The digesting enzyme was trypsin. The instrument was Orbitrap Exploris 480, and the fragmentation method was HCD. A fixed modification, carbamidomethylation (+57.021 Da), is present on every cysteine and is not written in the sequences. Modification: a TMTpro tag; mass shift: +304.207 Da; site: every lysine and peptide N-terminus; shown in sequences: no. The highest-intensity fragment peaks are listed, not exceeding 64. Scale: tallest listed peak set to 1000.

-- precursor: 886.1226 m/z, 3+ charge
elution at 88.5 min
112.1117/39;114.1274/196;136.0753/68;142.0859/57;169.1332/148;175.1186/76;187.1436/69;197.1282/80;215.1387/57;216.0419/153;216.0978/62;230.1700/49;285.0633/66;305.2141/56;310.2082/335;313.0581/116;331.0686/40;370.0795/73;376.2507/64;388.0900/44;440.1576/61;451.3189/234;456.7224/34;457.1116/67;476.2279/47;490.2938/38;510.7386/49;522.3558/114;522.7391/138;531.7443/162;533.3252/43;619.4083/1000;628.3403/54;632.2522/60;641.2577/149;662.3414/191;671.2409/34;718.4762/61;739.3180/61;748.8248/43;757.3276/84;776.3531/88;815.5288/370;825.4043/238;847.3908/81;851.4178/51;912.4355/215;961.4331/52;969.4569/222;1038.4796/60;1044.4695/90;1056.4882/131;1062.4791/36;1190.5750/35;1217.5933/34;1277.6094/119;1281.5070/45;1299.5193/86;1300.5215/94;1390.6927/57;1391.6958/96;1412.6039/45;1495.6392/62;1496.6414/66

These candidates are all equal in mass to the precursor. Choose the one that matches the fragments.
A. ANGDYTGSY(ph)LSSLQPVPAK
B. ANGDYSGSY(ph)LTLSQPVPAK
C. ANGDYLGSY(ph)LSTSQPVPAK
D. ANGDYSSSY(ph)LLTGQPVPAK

ANGDYSGSY(ph)LTLSQPVPAK, candidate B. b and y ion matches: 10 for A, 15 for B, 10 for C and 11 for D.

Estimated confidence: firm, 99%
Annotated peaks:
ion	m/z
y1	451.3189
y2	522.3558
y3	619.4083
y3++	310.2082
y4	718.4762
y5	815.5288
b1	376.2507
b2	490.2938
b4	662.3414
b5	825.4043
b6	912.4355
b7	969.4569
b8	1056.4882
b9	1299.5193
b10	1412.6039
b8-H2O	1038.4796
b9-H2O	1281.5070
b11-H2O	1495.6392
int PV-CO	169.1332
int LT-CO	187.1436
int PV	197.1282
int LT	215.1387
int SQ	216.0978
int SY(ph)-H2O	313.0581
int SY(ph)	331.0686
int GSY(ph)-H2O	370.0795
int GSY(ph)	388.0900
immonium Y	136.0753
immonium Y(ph)	216.0419
cleaved tag	305.2141
b9 isotope	1300.5215
b11-H2O isotope	1496.6414